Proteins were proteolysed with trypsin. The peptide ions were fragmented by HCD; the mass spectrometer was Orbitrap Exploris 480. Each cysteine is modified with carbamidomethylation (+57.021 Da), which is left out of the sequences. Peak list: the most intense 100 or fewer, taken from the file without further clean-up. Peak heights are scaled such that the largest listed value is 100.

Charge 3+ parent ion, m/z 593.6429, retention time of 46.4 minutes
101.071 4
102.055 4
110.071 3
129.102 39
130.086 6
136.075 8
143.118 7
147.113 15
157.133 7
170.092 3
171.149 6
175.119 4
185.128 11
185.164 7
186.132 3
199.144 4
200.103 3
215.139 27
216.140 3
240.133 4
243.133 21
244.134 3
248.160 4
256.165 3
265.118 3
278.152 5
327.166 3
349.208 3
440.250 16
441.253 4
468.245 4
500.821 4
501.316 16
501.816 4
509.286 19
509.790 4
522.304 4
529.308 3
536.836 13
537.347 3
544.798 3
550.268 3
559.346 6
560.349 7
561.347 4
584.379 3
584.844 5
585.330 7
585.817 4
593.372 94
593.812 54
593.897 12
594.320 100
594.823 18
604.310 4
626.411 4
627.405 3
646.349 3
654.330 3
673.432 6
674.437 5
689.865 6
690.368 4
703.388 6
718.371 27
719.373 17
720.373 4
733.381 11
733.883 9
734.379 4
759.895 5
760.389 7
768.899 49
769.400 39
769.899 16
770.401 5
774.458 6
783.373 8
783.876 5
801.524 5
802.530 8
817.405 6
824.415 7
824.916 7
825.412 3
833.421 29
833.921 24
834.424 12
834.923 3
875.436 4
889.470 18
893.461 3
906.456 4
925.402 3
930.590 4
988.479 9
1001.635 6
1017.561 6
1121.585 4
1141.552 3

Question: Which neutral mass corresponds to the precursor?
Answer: The m/z less the proton mass (1.00728), all multiplied by 3, is 1777.907 Da.

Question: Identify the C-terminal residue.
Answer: Lysine (K)

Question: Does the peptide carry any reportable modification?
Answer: Modifications to report: none.

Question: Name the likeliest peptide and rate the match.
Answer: IEASSGLSKEEIEKMK (0.99)

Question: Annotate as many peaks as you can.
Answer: 102.055 (immonium E), 129.102 (y1-H2O+), 130.086 (y1-NH3+), 147.113 (y1+), 215.139 (a2+), 216.140 (a2+ 13C), 243.133 (b2+), 244.134 (b2+ 13C), 278.152 (y2+), 646.349 (y11++), 689.865 (y12++), 690.368 (y12++ 13C), 733.381 (y13++), 733.883 (y13++ 13C), 734.379 (y13++ 13C2), 759.895 (y14-H2O++), 760.389 (y6-NH3+), 768.899 (y14++), 769.400 (y14++ 13C), 769.899 (y14++ 13C2), 770.401 (y14++ 13C3), 824.415 (y15-H2O++), 824.916 (y15-H2O++ 13C), 825.412 (y15-H2O++ 13C2), 833.421 (y15++), 833.921 (y15++ 13C), 834.424 (y15++ 13C2), 834.923 (y15++ 13C3), 906.456 (y7+), 1121.585 (y9+)

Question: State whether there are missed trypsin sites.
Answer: 2, C-terminal to K9 and K14.